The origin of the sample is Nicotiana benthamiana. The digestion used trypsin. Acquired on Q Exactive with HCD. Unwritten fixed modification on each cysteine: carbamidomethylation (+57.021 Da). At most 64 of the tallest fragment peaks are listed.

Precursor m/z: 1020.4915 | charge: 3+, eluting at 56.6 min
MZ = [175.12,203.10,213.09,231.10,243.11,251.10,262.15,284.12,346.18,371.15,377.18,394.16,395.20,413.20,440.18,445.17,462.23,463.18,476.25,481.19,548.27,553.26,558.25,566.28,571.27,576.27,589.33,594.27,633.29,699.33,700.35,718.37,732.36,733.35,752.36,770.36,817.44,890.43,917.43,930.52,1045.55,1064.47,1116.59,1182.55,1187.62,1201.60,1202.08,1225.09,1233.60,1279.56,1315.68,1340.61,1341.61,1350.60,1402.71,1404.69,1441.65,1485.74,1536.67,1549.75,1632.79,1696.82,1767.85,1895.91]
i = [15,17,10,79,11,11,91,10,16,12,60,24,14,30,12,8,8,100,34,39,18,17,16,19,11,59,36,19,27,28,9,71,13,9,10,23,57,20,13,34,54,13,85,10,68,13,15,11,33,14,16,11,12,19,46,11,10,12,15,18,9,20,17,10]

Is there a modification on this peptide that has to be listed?
Yes, the peptide has oxidation on M15.

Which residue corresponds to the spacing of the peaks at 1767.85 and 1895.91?
The difference is 128.06, which corresponds to glutamine (Q), residue mass 128.06.

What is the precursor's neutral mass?
Take the m/z, subtract 1.00728, multiply what remains by 3, and you get 3058.453 Da.

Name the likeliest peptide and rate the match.
TEYSIPDASSIQAFM[Oxidation]SQAADLVELVDSR (99%)

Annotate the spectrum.
y_1 (175.12); a_2 (203.10); b_2-H2O (213.09); b_2 (231.10); int. YS (251.10); y_2 (262.15); int. PDA (284.12); int. PDAS (371.15); y_3 (377.18); b_3 (394.16); int. SIPD (413.20); b_4-H2O (463.18); y_4 (476.25); b_4 (481.19); a_5 (566.28); int. PDASSI (571.27); b_5-H2O (576.27); y_5 (589.33); b_5 (594.27); y_6 (718.37); y_7 (817.44); y_8 (930.52); y_9 (1045.55); y_10 (1116.59); y_11 (1187.62); y_23-CH4SO++ (1201.60); y_23++ (1233.60); y_12 (1315.68); y_13 (1402.71); y_14 (1549.75); y_15 (1696.82); y_16 (1767.85); y_17 (1895.91)

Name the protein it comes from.
Biotin carboxyl carrier protein of acetyl-CoA carboxylase (LOC104239501, A0A1U7XZP5, Nicotiana sylvestris), residues 85 to 112 (not unique: other genes encoding it, 1).

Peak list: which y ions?
y1, y2, y3, y4, y5, y6, y7, y8, y9, y10, y11, y12, y13, y14, y15, y16, y17 and y23.